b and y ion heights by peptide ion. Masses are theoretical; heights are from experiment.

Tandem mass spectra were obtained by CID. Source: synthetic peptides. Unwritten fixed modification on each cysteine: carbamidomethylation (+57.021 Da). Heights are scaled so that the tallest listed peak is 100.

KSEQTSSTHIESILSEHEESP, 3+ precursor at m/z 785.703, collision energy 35
237.121 1 b4 2+
331.161 1 b6 2+
332.145 2 y3
345.177 2 b3
364.148 1 y6 2+
425.201 3 b8 2+
461.188 2 y4
464.206 2 y8 2+
473.235 3 b4
493.731 6 b9 2+
550.273 10 b10 2+
564.264 13 y10 2+
574.283 4 b5
598.247 9 y5
628.786 5 y11 2+
658.310 9 b12 2+
661.315 4 b6
685.328 19 y12 2+
714.852 16 b13 2+
727.289 15 y6
748.347 41 b7
753.857 40 y13 2+
771.394 26 b14 2+
804.381 3 y14 2+
814.321 11 y7
849.395 5 b8
879.431 9 b16 2+
891.413 3 y16 2+
927.405 11 y8
947.961 14 b17 2+
986.454 9 b9
1005.966 4 y18 2+
1012.482 18 b18 2+
1040.490 6 y9
1070.487 5 y19 2+
1077.003 79 b19 2+
1099.538 2 b10
1114.004 9 y20 2+
1120.519 100 b20 2+
1127.521 5 y10
1228.580 1 b11
1256.564 6 y11
1369.648 3 y12
1428.697 1 b13
1541.781 1 b14
1757.855 1 b16

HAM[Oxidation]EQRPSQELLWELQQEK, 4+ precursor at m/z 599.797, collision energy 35
209.103 1 b2
243.094 1 b4 2+
257.118 1 b6 3+
266.640 1 y4 2+
276.155 1 y2
289.469 1 b7 3+
318.480 1 b8 3+
323.182 4 y5 2+
356.139 1 b3
361.166 1 b9 3+
385.174 1 b6 2+
387.703 4 y6 2+
404.181 10 b10 3+
404.214 10 y3
441.875 7 b11 3+
477.217 1 b8 2+
479.570 12 b12 3+
480.743 30 y7 2+
485.181 2 b4
532.273 17 y4
537.285 8 y8 2+
584.611 16 b14 3+
593.827 2 y9 2+
605.767 16 b10 2+
613.240 1 b5
622.305 8 b15 3+
638.002 1 y15 3+
645.357 20 y5
662.309 51 b11 2+
707.678 4 b17 3+
718.851 100 b12 2+
722.378 1 y11 2+
730.028 1 y17 3+
750.692 20 b18 3+
753.707 2 y18 3+
769.341 2 b6
774.399 18 y6
811.891 27 b13 2+
814.420 5 y13 2+
866.394 1 b7
876.412 39 b14 2+
892.471 1 y14 2+
932.954 5 b15 2+
953.426 1 b8
956.500 1 y15 2+
960.479 14 y7
996.983 3 b16 2+
1061.013 1 b17 2+
1073.563 2 y8
1081.484 1 b9
1094.539 1 y17 2+
1186.647 1 y9
1315.689 1 y10

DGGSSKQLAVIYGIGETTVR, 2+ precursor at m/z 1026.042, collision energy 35
317.109 1 b4
375.235 2 y3
404.141 2 b5
476.283 11 y4
532.236 6 b6
604.338 1 y11 2+
605.325 6 y5
610.320 1 b12 2+
660.295 15 b7
662.347 43 y6
695.372 1 b14 2+
696.398 1 y13 2+
760.428 1 y14 2+
773.379 20 b8
775.431 12 y7
788.404 1 b16 2+
824.475 10 y15 2+
832.452 71 y8
844.416 20 b9
867.991 6 y16 2+
889.452 1 b18 2+
911.507 1 y17 2+
940.018 3 y18 2+
943.484 34 b10
968.529 92 y19 2+
995.516 95 y9
1056.568 24 b11
1108.600 100 y10
1207.668 57 y11
1219.632 19 b12
1276.653 5 b13
1278.705 63 y12
1389.737 15 b14
1391.789 37 y13
1446.759 2 b15
1519.848 30 y14
1575.801 4 b16
1647.943 1 y15
1676.849 1 b17
1734.975 1 y16
1777.897 1 b18
1822.007 1 y17
1876.965 3 b19
1879.028 1 y18

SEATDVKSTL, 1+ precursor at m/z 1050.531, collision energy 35
320.182 1 y3
389.167 3 b4
448.277 55 y4
504.194 19 b5
547.345 38 y5
603.262 66 b6
662.372 10 y6
731.357 16 b7
763.420 11 y7
818.389 100 b8
834.457 33 y8
919.437 81 b9
963.499 1 y9

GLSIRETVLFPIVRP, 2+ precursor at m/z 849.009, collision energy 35
258.145 1 b3
272.172 1 y2
371.229 2 b4
371.240 2 y3
470.803 1 y8 2+
484.324 3 y4
485.290 1 b9 2+
521.326 1 y9 2+
527.330 8 b5
581.377 17 y5
585.848 2 y10 2+
607.351 4 b11 2+
656.373 9 b6
663.893 5 b12 2+
663.898 5 y11 2+
713.427 4 b13 2+
720.440 8 y12 2+
728.445 20 y6
757.420 5 b7
763.956 6 y13 2+
791.477 100 b14 2+
841.529 16 y7
856.489 5 b8
940.598 8 y8
969.573 15 b9
1041.646 19 y9
1116.641 37 b10
1170.688 27 y10
1213.694 3 b11
1326.778 12 b12
1326.789 12 y11
1425.846 8 b13
1439.873 1 y12

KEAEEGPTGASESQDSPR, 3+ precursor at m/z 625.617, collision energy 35
175.119 1 y1
180.106 1 y3 2+
229.616 1 b4 2+
258.145 2 b2
272.172 20 y2
294.137 1 b5 2+
301.648 5 y5 2+
329.182 5 b3
345.164 16 y6 2+
359.204 36 y3
371.174 3 b7 2+
409.686 4 y7 2+
421.698 7 b8 2+
450.209 6 b9 2+
453.202 19 y8 2+
458.225 12 b4
474.231 46 y4
485.727 35 b10 2+
488.720 10 y9 2+
517.231 21 y10 2+
529.243 30 b11 2+
587.267 20 b5
593.765 69 b12 2+
602.289 38 y5
616.281 27 y12 2+
637.281 11 b13 2+
644.289 22 b6
644.792 22 y13 2+
689.321 100 y6
701.310 31 b14 2+
709.313 9 y14 2+
741.341 6 b7
758.824 56 b15 2+
773.834 5 y15 2+
802.340 53 b16 2+
809.353 3 y16 2+
818.364 44 y7
842.389 29 b8
850.866 6 b17 2+
873.874 6 y17 2+
899.411 10 b9
905.396 34 y8
970.448 19 b10
976.433 4 y9
1033.454 5 y10
1057.480 10 b11
1134.502 1 y11
1186.522 7 b12
1273.554 2 b13
1417.619 1 y14
1546.662 1 y15

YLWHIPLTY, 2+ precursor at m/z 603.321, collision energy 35
182.081 21 y1
277.155 10 b2
283.129 49 y2
357.192 1 b5 2+
372.208 1 y6 2+
396.213 3 y3
405.719 1 b6 2+
462.261 3 b7 2+
463.234 2 b3
465.248 1 y7 2+
493.266 62 y4
512.784 100 b8 2+
521.790 1 y8 2+
606.350 1 y5
713.377 83 b5
743.409 5 y6
810.430 7 b6
923.514 76 b7
929.488 30 y7
1024.562 66 b8
1042.572 2 y8

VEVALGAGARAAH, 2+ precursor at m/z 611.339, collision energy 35
227.114 2 y2
229.118 13 b2
298.151 4 y3
327.178 1 y7 2+
328.187 12 b3
355.688 20 y8 2+
399.224 15 b4
412.230 7 y9 2+
447.749 13 y10 2+
454.252 8 y4
462.767 1 b10 2+
497.283 44 y11 2+
498.285 4 b11 2+
512.308 12 b5
525.289 12 y5
533.804 2 b12 2+
561.804 9 y12 2+
569.329 6 b6
582.311 52 y6
640.366 6 b7
653.348 21 y7
697.388 4 b8
710.369 100 y8
768.425 1 b9
823.453 31 y9
894.490 19 y10
924.526 8 b10
993.559 7 y11
995.563 8 b11
1066.600 53 b12
1122.601 1 y12

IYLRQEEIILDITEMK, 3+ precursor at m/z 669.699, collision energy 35
204.102 1 y3 2+
277.155 2 b2
278.153 3 y2
311.167 1 y5 2+
390.239 2 b3
402.224 1 b6 2+
407.196 12 y3
425.223 4 y7 2+
466.745 8 b7 2+
481.765 11 y8 2+
508.244 12 y4
523.287 39 b8 2+
538.307 12 y9 2+
546.340 4 b4
579.830 100 b9 2+
602.828 11 y10 2+
621.328 15 y5
636.372 32 b10 2+
674.398 1 b5
693.885 23 b11 2+
731.379 2 y12 2+
736.355 43 y6
750.427 17 b12 2+
800.951 36 b13 2+
803.441 2 b6
809.429 4 y13 2+
849.439 44 y7
865.472 19 b14 2+
865.971 19 y14 2+
930.992 7 b15 2+
932.484 9 b7
947.503 5 y15 2+
962.523 12 y8
1045.568 20 b8
1075.607 3 y9
1158.652 8 b9
1204.649 1 y10
1271.736 1 b10
1386.763 1 b11

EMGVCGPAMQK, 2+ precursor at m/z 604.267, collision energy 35
261.090 3 b2
275.171 13 y2
287.655 1 y5 2+
316.165 1 y6 2+
318.112 2 b3
396.181 10 y7 2+
406.212 14 y3
417.180 8 b4
445.715 4 y8 2+
474.225 18 y9 2+
477.249 2 y4
539.746 3 y10 2+
574.302 15 y5
577.211 7 b5
631.323 72 y6
634.232 2 b6
731.285 1 b7
791.354 100 y7
802.322 3 b8
890.422 3 y8
933.363 5 b9
947.444 19 y9
1061.421 5 b10
1078.484 1 y10

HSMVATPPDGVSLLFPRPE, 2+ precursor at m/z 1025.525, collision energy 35
356.139 2 b3
401.214 1 y3
455.207 7 b4
468.716 1 b9 2+
497.227 1 b10 2+
498.267 11 y4
526.244 7 b5
529.306 1 y9 2+
590.277 1 b12 2+
615.330 1 y11 2+
627.292 23 b6
645.336 12 y5
703.361 1 b14 2+
712.383 4 y13 2+
724.345 2 b7
758.420 4 y6
762.906 2 y14 2+
776.895 1 b15 2+
798.425 1 y15 2+
821.397 1 b8
825.421 1 b16 2+
871.504 3 y7
903.472 6 b17 2+
913.479 1 y17 2+
936.424 12 b9
956.995 1 y18 2+
958.536 7 y8
993.446 6 b10
1057.604 1 y9
1092.514 3 b11
1114.625 25 y10
1179.546 2 b12
1229.652 4 y11
1292.630 2 b13
1326.705 6 y12
1405.714 11 b14
1423.758 100 y13
1524.806 17 y14
1552.783 8 b15
1595.843 14 y15
1649.836 1 b16
1694.911 5 y16
1825.952 4 y17
1912.984 1 y18

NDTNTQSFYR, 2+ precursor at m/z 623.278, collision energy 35
175.119 1 y1
230.077 39 b2
331.125 16 b3
338.182 44 y2
401.198 2 y6 2+
445.168 12 b4
458.220 2 y7 2+
485.251 34 y3
508.743 19 y8 2+
546.215 22 b5
566.257 16 y9 2+
572.283 100 y4
674.274 24 b6
700.341 55 y5
761.306 8 b7
801.389 64 y6
908.374 10 b8
915.432 79 y7
1016.480 82 y8
1071.438 11 b9
1131.506 2 y9

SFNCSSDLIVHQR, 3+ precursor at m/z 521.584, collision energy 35
175.119 1 y1
220.622 1 y3 2+
235.108 10 b2
270.156 1 y4 2+
303.178 1 y2
326.698 1 y5 2+
349.151 1 b3
383.240 4 y6 2+
440.236 3 y3
440.754 2 y7 2+
484.270 3 y8 2+
509.181 2 b4
527.786 2 y9 2+
539.305 3 y4
596.213 1 b5
607.801 23 y10 2+
630.788 1 b11 2+
652.389 2 y5
664.822 100 y11 2+
683.245 1 b6
694.817 1 b12 2+
738.357 1 y12 2+
765.473 1 y6
798.272 1 b7
880.500 1 y7
911.356 1 b8
967.532 1 y8
1024.440 1 b9
1054.564 1 y9